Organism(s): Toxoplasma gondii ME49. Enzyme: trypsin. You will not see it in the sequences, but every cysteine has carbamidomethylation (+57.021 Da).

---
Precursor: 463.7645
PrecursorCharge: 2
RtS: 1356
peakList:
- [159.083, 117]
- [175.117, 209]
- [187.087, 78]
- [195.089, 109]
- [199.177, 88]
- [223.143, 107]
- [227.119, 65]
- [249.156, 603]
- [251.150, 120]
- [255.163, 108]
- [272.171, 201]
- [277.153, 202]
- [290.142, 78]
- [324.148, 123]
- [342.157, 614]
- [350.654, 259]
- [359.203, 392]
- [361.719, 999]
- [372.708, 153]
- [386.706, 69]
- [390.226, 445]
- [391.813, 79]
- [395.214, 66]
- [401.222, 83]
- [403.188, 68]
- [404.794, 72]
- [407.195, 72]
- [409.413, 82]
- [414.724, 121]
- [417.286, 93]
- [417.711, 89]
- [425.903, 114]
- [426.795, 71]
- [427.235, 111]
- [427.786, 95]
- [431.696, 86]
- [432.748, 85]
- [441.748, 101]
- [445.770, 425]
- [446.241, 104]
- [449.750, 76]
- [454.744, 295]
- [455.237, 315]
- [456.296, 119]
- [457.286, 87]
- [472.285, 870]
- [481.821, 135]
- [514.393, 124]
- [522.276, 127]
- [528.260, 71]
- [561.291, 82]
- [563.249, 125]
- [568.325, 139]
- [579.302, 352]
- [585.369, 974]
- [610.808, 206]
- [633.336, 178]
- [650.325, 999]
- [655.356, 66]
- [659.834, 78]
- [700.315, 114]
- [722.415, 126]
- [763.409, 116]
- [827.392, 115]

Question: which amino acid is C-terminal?
Arginine, written R.

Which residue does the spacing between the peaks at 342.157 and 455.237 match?
The match is leucine or isoleucine (L/I): gap 113.080, residue mass 113.084.

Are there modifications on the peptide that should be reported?
No modifications to list.

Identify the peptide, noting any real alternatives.
FGHLLSPR (99%)

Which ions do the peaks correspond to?
| m/z | ion |
|---|---|
| 175.12 | y1 |
| 187.09 | b2-H2O |
| 195.09 | internal-GH |
| 251.15 | internal-HL |
| 272.17 | y2 |
| 324.15 | b3-H2O |
| 342.16 | b3 |
| 359.20 | y3 |
| 361.72 | y6(2+) |
| 390.23 | y7(2+) |
| 455.24 | b4 |
| 472.29 | y4 |
| 568.33 | b5 |
| 585.37 | y5 |
| 655.36 | b6 |

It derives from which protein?
AP2 domain transcription factor AP2XI-2 (AP2XI2, A0A125YJB8), residues 1185 to 1192.

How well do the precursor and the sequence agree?
The calculated value is m/z 463.7640, and the resulting error is +1.1 ppm.